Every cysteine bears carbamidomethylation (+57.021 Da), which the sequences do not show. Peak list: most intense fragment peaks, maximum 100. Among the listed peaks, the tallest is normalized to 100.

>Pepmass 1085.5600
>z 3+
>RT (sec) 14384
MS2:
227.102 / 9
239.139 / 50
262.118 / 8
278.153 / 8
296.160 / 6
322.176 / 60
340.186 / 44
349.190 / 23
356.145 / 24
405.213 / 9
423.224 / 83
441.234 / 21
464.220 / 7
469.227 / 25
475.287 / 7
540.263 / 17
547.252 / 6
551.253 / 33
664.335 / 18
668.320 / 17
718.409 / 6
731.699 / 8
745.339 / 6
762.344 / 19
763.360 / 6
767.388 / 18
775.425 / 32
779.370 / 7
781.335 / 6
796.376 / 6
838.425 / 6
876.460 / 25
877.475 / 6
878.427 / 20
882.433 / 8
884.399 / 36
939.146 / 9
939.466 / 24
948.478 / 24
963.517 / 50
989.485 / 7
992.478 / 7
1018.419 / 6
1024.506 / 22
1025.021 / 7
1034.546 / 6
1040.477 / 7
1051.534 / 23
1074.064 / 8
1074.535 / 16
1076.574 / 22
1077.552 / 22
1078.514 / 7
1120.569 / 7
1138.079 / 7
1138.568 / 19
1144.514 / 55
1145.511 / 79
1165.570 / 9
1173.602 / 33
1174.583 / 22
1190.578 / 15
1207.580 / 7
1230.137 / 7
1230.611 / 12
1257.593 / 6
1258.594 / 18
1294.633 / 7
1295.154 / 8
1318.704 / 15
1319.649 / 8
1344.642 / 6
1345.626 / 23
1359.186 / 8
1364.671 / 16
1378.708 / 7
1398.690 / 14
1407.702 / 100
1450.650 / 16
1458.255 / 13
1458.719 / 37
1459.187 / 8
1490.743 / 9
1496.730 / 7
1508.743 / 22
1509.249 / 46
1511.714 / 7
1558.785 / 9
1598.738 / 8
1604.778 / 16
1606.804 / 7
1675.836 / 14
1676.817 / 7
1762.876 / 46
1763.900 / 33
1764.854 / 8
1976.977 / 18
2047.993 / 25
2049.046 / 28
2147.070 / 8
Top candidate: [Acetyl]-PVTTPEEIAQVATISANGDKEIGNIISDAMK
Probability: 99%
Competing matches: nothing close
Modifications: acetylation on the N-terminus | Monoisotopic mass: 3253.6388 Da | Precursor mass error: +6.0 ppm | Matched intensity: 50% | Bonds covered: 21 of 30 | Protein: 60 kDa heat shock protein, mitochondrial (HSPD1, P10809) | Location: 161-191 | Neutral mass: 3253.658 Da | Residues the ladder does not order: P1-V2, T13-I14, G18-D19, K20-I22, G23-I25, M30-K31
Peaks accounted for: 278.153 [y2], 349.190 [y3], 464.220 [y4], 551.253 [y5], 664.335 [y6], 948.478 [y9], 1318.704 [y12], 1490.743 [y14], 1604.778 [y15], 1675.836 [y16], 838.425 [y16++], 1762.876 [y17], 1976.977 [y19], 2047.993 [y20], 1024.506 [y20++], 2147.070 [y21], 1074.064 [y21++], 1138.079 [y22++], 1173.602 [y23++], 1230.137 [y24++], 1359.186 [y26++], 1407.702 [y27++], 1458.255 [y28++], 1508.743 [y29++], 239.139 [b2], 340.186 [b3], 441.234 [b4], 796.376 [b7], 1398.690 [y27-H2O++], 322.176 [b3-H2O], 423.224 [b4-H2O], 1190.578 [b11-NH3], 1230.611 [b24-H2O++], 227.102 [int. PE], 356.145 [int. PEE], 469.227 [int. PEEI], 540.263 [int. PEEIA], 668.320 [int. PEEIAQ], 1509.249 [y29++ M+1]

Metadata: Taxonomy: Homo sapiens. Sample details: strain: OVISE; material: cultured cells; genotype: ARID1A mutant with tet-inducible wild-type ARID1A; treatment: doxycycline (ARID1A induction); dose: 1 µg/ml; time: 96 h; medium: RPMI 1640 with 10% fetal calf serum. The peptides result from digestion with trypsin. Fragmentation: HCD.